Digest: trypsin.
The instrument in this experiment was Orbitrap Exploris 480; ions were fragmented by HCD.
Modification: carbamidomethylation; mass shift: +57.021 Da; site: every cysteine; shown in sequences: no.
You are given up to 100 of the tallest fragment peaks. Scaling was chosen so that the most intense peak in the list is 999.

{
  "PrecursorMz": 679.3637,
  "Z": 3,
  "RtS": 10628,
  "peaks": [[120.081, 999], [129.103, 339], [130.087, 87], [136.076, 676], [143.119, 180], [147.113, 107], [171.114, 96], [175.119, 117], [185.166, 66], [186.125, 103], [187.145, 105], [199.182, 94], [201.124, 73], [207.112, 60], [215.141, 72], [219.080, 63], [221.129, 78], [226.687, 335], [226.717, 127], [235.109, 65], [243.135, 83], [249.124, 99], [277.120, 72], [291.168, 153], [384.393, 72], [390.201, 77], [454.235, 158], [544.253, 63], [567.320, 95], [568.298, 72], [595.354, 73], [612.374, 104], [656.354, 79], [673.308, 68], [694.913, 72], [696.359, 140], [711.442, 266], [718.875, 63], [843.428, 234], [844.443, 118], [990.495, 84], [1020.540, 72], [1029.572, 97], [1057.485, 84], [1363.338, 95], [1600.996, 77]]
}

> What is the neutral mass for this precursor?
That works out to 2035.069 Da: (m/z − 1.00728) × 3.

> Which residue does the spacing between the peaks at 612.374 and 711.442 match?
The separation is 99.068, consistent with valine (V) at residue mass 99.068.

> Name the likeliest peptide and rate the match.
KLELQVYATFFEIYSGK (secure)

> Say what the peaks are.
120.081 -> imm(F); 129.103 -> y1-18; 130.087 -> y1-17; 136.076 -> imm(Y); 147.113 -> y1; 186.125 -> y2-18; 207.112 -> int. YA-28; 215.141 -> int. LE-28; 221.129 -> int. TF-28; 235.109 -> int. YA; 243.135 -> int. LE; 249.124 -> int. TF; 277.120 -> int. FE; 291.168 -> y3; 390.201 -> int. FEI; 454.235 -> y4; 567.320 -> y5; 595.354 -> b5-17; 612.374 -> b5; 696.359 -> y6; 711.442 -> b6; 843.428 -> y7; 990.495 -> y8; 1029.572 -> b9-17

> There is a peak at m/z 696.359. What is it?
The signal at m/z 696.359 corresponds to y6, namely the last 6 residues (EIYSGK), charge 1+.

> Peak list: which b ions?
b5 and b6.

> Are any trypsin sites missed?
The number of missed sites is 1: after K1.